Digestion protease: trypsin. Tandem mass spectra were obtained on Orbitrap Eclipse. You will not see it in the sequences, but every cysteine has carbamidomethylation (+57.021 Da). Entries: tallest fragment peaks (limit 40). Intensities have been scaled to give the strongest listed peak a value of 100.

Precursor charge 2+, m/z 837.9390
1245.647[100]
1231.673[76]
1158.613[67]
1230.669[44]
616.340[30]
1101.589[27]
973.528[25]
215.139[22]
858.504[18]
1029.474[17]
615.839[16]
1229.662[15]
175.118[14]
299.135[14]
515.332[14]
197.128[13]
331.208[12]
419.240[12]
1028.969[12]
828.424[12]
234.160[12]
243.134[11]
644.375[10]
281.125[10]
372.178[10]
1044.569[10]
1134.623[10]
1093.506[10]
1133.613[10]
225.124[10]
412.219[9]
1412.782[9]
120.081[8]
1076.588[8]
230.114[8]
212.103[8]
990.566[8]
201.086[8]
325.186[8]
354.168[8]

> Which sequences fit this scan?
AASSLSGGADTLEALGVR, firm

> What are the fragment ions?
y1+ 175.118; y3+ 331.208; y5+ 515.332; y6+ 644.375; y8+ 858.504; y9+ 973.528; y10+ 1044.569; y11+ 1101.589; y12+ 1158.613; y13+ 1245.647; b3+ 230.114; b3-H2O+ 212.103; b4-H2O+ 299.135; b5-H2O+ 412.219; internal-TL-H2O 197.128; internal-EA 201.086; internal-TL 215.139; internal-LE-H2O 225.124; internal-LE 243.134

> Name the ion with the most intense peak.
The signal at m/z 1245.647 corresponds to y13+, namely the last 13 residues (SGGADTLEALGVR), charge 1+.

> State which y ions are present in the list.
y1, y3, y5, y6, y8, y9, y10, y11, y12 and y13.